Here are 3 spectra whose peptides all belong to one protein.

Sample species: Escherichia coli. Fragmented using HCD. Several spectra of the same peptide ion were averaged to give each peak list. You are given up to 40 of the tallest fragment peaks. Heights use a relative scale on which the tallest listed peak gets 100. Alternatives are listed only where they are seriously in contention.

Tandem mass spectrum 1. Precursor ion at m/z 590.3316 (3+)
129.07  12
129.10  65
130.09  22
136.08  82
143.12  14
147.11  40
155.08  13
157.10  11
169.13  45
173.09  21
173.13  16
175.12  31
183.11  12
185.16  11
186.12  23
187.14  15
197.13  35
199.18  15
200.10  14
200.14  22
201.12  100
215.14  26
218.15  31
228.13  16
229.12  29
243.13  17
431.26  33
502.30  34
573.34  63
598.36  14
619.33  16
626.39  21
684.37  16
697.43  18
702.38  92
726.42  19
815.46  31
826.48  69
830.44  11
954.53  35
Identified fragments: 147.11 = y1, 218.15 = y2, 431.26 = y5, 502.30 = y6, 573.34 = y7, 702.38 = y8, 815.46 = y9, 229.12 = b2, 626.39 = b6, 697.43 = b7, 954.53 = b9, 129.10 = y1-H2O, 130.09 = y1-NH3, 200.14 = y2-H2O, 684.37 = y8-H2O, 201.12 = a2, 129.07 = int AG, 157.10 = int GV, 186.12 = int GK, 200.10 = int AAG, 215.14 = int IE-CO, 228.13 = int GVA, 243.13 = int IE
Possible peptides:
1. DLGKLVAEQIEAAGGVAK, almost certain, 99%

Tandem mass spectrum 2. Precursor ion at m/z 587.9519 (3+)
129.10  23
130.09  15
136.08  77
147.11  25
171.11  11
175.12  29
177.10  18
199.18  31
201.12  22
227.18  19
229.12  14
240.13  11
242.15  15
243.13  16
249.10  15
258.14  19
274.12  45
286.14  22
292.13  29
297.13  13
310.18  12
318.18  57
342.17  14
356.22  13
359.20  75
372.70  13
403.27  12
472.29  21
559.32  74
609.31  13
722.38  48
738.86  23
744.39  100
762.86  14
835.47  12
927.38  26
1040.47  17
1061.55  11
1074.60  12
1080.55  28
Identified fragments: 175.12 = y1, 359.20 = y3, 472.29 = y4, 559.32 = y5, 722.38 = y6, 835.47 = y7, 1080.55 = y10, 609.31 = y11²⁺, 738.86 = y14²⁺, 286.14 = b3, 927.38 = b10, 1040.47 = b11, 342.17 = y3-NH3, 258.14 = a3, 171.11 = int GI, 201.12 = int SL, 242.15 = int GIA, 136.08 = Imm-Y
Possible peptides:
1. DGIAMGHGGMLYSLPSR, almost certain, 99%

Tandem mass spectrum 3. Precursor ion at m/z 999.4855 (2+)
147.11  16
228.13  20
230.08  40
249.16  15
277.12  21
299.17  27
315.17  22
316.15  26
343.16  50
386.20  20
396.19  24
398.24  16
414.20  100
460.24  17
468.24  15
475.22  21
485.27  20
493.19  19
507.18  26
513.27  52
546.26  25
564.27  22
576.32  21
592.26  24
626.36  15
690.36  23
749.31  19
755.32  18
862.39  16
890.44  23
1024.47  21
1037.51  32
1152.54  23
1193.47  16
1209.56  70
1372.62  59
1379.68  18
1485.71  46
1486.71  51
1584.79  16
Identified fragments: 147.11 = y1, 576.32 = y5, 690.36 = y6, 890.44 = y8, 1037.51 = y9, 1152.54 = y10, 1209.56 = y11, 1372.62 = y12, 1485.71 = y13, 1584.79 = y14, 230.08 = b3, 343.16 = b4, 414.20 = b5, 513.27 = b6, 626.36 = b7, 396.19 = b5-H2O, 315.17 = a4, 386.20 = a5, 485.27 = a6, 228.13 = int GGL, 299.17 = int GGLA, 1486.71 = y13 isotope
Possible peptides:
1. DGGLAVLYGN(deam)FAENGC(cam)IVK, almost certain, 99%

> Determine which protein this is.
Dihydroxy-acid dehydratase (ilvD, P05791).

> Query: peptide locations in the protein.
DLGKLVAEQIEAAGGVAK (55-72), DGIAMGHGGMLYSLPSR (81-97), DGGLAVLYGNFAENGCIVK (419-437).

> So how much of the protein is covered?
Of the 616 residues in the protein, the peptides cover 54, or 9%.